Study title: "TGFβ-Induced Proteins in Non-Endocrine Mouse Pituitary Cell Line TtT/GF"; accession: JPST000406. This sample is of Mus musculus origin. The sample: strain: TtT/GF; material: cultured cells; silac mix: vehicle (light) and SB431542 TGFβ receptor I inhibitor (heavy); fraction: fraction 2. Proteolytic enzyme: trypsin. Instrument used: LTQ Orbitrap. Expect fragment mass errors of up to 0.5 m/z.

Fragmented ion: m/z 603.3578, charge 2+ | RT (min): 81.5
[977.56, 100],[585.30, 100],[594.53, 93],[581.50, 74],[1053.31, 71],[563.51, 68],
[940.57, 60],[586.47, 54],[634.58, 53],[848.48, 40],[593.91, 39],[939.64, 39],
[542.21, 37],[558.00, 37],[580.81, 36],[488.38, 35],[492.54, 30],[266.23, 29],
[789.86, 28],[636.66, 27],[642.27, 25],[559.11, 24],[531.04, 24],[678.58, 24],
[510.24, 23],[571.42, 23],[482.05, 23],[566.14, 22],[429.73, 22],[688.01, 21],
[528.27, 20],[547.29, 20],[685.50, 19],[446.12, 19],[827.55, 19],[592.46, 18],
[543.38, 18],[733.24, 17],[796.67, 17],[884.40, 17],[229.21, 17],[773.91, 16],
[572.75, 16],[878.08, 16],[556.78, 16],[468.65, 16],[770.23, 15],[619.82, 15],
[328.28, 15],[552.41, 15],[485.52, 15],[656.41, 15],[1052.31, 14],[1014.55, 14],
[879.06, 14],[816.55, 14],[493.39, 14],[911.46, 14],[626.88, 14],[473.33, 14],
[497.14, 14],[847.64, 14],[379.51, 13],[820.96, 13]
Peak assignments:
266.23	y2 +IK(+6)
379.51	y3 +L
492.54	y4 +I
848.48	y7 +DLQ
977.56	y8 +E
229.21	b2 +DL
473.33	b4 +ED
827.55	b7 +LQI
940.57	b8 +L
594.53	precursor-18^2+
Proposed peptide: DLEDLQILIK(+6) - 99%
Modifications: a heavy SILAC label on K10 | Formula: C48[13C]6H94N12O18 | Calculated mass: 1204.7010 Da | Intensity explained: 23% | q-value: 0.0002 | Organism: Mus musculus | Observed mass: 1204.701 Da